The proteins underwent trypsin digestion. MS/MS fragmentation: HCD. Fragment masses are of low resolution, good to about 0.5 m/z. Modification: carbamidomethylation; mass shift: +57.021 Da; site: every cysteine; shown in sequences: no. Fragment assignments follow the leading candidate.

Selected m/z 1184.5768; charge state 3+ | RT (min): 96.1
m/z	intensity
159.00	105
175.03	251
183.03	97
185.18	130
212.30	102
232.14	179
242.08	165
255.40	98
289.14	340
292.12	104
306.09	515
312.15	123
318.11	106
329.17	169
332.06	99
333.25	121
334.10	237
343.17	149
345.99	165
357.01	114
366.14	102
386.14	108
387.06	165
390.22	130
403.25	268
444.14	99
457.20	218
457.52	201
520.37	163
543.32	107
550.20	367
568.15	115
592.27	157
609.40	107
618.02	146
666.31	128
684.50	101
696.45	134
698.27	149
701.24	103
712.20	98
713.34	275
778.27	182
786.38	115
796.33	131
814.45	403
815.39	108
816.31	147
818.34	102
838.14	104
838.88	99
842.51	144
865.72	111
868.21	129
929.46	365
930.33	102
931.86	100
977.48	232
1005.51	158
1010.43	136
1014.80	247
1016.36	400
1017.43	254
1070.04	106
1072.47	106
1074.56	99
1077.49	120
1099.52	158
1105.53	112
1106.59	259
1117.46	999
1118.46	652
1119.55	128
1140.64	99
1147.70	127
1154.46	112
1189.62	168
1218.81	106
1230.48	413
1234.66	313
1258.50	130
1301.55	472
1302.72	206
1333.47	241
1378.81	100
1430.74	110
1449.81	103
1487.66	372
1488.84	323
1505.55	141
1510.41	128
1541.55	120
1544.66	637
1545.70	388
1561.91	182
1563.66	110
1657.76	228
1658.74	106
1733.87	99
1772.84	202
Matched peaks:
ion	m/z
y10	1117.46
y10 M+1	1118.46
y15	1544.66
a2	306.09
y12	1301.55
y11	1230.48
y9	1016.36
y15 M+1	1545.70
y14	1487.66
y5	550.20
y8	929.46
y14 M+1	1488.84
y6	713.34
y4	403.25
y1	175.03
b2	334.10
y16	1657.76
y12 M+1	1302.72
y17	1772.84
y2	232.14
y3-NH3	329.17
b10	1147.70
y13	1430.74
y4-NH3	386.14
y16 M+1	1658.74
y8 M+1	930.33
b8++	444.14
Rank 1: WFPSGSKPFIYQEVIDLGGEAITSSEYFGNGR
Reliability: secure
PTMs: none | Error: +1.1 ppm | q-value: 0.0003 | Observed mass: 3550.709 Da | Residues the ladder does not order: W1-F2, P3-P8, F9-I10, Y11-I15, S25-E26, G29-N30